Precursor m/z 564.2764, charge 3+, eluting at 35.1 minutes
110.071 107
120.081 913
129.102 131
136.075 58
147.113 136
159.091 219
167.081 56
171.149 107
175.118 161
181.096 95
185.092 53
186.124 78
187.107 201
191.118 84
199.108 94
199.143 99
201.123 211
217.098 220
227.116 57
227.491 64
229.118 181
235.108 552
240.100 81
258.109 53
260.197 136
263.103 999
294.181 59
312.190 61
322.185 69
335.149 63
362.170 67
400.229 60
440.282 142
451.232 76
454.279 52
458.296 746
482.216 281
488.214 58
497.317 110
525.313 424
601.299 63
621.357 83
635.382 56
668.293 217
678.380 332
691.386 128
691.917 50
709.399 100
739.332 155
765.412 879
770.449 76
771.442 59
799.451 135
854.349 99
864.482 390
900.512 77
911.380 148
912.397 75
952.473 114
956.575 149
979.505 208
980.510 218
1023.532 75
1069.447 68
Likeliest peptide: SRPLAPSAGDAWFC[+57.0215]R
Posterior probability: 99%
Formula: C74H111N23O21S; Theoretical neutral mass: 1689.8046 Da; Mass error: +1.7 ppm; Explained intensity: 29%; Bonds covered: 11 of 14; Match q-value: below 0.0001; Protein match: Polyunsaturated fatty acid lipoxygenase ALOX15 (ALOX15B, F1MXW0); Species: Bos taurus; Precursor neutral mass: 1689.807 Da; Order not shown by the fragments: S1-L4
Peak assignments:
175.118	y1
335.149	y2
482.216	y3
668.293	y4
739.332	y5
854.349	y6
911.380	y7
1069.447	y9
454.279	b4
525.313	b5
709.399	b7
952.473	b10
227.116	b2-NH3
691.386	b7-H2O
497.317	a5
120.081	imm F
159.091	imm W

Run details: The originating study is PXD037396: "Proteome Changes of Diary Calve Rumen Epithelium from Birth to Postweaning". The sample derives from Bos taurus. The peptides result from digestion with trypsin. The mass spectrometer used was Q Exactive HF, with HCD as the fragmentation method.